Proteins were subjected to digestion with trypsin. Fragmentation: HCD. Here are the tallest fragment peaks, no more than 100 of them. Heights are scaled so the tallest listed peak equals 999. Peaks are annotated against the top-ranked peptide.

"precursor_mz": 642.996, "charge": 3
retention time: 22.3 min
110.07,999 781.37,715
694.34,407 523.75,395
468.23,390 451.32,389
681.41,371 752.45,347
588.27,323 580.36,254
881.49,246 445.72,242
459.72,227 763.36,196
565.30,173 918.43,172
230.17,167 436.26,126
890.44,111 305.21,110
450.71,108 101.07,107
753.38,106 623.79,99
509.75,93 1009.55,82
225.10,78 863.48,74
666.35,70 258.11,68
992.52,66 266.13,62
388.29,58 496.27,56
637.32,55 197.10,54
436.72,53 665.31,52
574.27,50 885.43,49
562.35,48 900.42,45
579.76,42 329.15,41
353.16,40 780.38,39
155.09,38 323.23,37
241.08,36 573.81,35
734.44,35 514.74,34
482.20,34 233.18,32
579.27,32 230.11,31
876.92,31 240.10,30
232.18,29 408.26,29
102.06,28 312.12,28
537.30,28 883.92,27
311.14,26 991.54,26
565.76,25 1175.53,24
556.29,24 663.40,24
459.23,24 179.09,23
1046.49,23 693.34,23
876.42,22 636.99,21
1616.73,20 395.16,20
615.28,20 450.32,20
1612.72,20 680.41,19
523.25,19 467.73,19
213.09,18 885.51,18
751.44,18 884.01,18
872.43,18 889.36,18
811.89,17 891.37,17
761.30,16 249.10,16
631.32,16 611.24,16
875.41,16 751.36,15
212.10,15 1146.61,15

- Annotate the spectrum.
  - y1, 451.32
- y2, 580.36
- y3, 681.41
- y4, 752.45
- y5, 881.49
- y6, 1009.55
- y7, 1146.61
- y7^2, 573.81
- b1, 436.26
- b2, 565.30
- b3, 694.34
- b4, 781.37
- b5, 918.43
- b5^2, 459.72
- b6, 1046.49
- b6^2, 523.75
- b7, 1175.53
- b7^2, 588.27
- b8^2, 623.79
- y2-H2O, 562.35
- y3-H2O, 663.40
- y4-H2O, 734.44
- y5-H2O, 863.48
- y6-H2O, 991.54
- y6-NH3, 992.52
- y6-H2O^2, 496.27
- b4-H2O, 763.36
- b5-H2O, 900.42
- b5-H2O^2, 450.71
- b6-H2O^2, 514.74
- b7-H2O^2, 579.27
- b7-NH3^2, 579.76
- b8-NH3^2, 615.28
- b9-H2O^2, 665.31
- a1, 408.26
- a2, 537.30
- a3, 666.35
- a4, 753.38
- a5, 890.44
- precursor-H2O^3, 636.99
- precursor-NH3^3, 637.32
- internal SH-CO, 197.10
- internal SH, 225.10
- internal QE-CO, 230.11
- internal QE-H2O, 240.10
- internal QE, 258.11
- internal HQ, 266.13
- internal QEA-H2O, 311.14
- internal QEA, 329.15
- internal SHQ, 353.16
- internal ESHQ, 482.20
- imm. Q, 101.07
- imm. E, 102.06
- imm. H, 110.07
- tag ion, 305.21

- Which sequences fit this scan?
  [TMTpro]-MEESHQEATEK[TMTpro], 0.99

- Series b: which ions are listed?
  b1, b2, b3, b4, b5, b6, b7 and b8.

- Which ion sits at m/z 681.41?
  Peak at m/z 681.41, assigned y3: the last 3 residues (TEK), charge 1+.

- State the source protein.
  Non-structural maintenance of chromosomes element 4 homolog A (NSMCE4A, Q9NXX6, Homo sapiens), residues 255 to 265.

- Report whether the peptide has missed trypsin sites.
  No, none.